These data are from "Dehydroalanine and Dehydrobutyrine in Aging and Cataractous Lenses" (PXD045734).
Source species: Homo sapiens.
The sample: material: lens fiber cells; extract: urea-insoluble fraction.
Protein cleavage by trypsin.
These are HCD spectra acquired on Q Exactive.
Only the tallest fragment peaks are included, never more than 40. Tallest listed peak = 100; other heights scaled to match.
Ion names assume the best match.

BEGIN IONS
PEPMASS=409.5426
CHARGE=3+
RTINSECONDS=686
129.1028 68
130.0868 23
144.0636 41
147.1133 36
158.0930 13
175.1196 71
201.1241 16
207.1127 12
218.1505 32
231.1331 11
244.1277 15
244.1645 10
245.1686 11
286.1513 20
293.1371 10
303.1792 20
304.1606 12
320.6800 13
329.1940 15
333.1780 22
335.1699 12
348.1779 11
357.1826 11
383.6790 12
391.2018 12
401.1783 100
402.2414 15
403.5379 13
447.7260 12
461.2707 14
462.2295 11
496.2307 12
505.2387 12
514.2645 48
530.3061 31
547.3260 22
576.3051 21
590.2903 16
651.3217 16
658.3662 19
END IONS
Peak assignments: 147.1133 = y1 +K; 218.1505 = y2 +A; 333.1780 = y3 +N[Deamidated]; 461.2707 = y4 +K; 576.3051 = y5 +D; 357.1826 = y6++ +H; 286.1513 = b2 +RE; 401.1783 = b3 +D; 514.2645 = b4 +I; 651.3217 = b5 +H; 383.6790 = b6++ +D; 447.7260 = b7++ +K; 505.2387 = b8++ +N[Deamidated]; 129.1028 = y1-H2O; 130.0868 = y1-NH3; 201.1241 = y2-NH3; 348.1779 = y6-H2O++; 462.2295 = y8-H2O++; 496.2307 = b8-H2O++; 403.5379 = parent-H2O+++; 244.1277 = int DK
Best hit: REDIHDKN[Deamidated]AK
Certainty: 0.99
Theoretical neutral mass: 1225.6051 Da; Precursor error: +0.7 ppm; Explained intensity: 59%; Protein match: Epithelial membrane protein 2 (EMP2, P54851); Location: 120-129